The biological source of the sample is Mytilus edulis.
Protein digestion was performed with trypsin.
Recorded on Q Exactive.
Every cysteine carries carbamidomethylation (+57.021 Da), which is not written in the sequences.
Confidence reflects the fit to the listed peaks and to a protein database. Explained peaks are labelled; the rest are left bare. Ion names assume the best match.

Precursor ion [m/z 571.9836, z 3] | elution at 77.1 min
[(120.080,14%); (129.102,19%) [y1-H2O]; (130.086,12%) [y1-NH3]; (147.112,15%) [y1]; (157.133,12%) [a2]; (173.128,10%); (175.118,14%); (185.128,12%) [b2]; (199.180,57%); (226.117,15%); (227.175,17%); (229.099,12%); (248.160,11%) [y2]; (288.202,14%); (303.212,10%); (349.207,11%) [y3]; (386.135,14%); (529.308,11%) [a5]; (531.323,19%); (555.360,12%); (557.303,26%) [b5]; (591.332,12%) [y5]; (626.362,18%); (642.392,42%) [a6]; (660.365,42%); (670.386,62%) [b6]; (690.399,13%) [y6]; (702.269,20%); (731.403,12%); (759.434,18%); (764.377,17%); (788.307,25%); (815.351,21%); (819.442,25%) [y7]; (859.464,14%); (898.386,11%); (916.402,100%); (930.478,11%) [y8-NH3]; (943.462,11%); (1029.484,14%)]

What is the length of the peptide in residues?
Length: 15 residues.

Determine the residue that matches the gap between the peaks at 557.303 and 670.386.
The observed gap, 113.083, agrees with the residue mass of leucine or isoleucine (L/I), 113.084.

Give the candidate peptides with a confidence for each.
{"ALRDTLPQEVELTTK": 0.99}

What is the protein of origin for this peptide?
Proteasome subunit alpha type (MEDL_52999, A0A8S3UDK6), residues 194 to 208 (not unique: other genes encoding it, 1).

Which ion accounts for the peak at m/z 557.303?
That peak, m/z 557.303, is b5: the first 5 residues (ALRDT), charge 1+.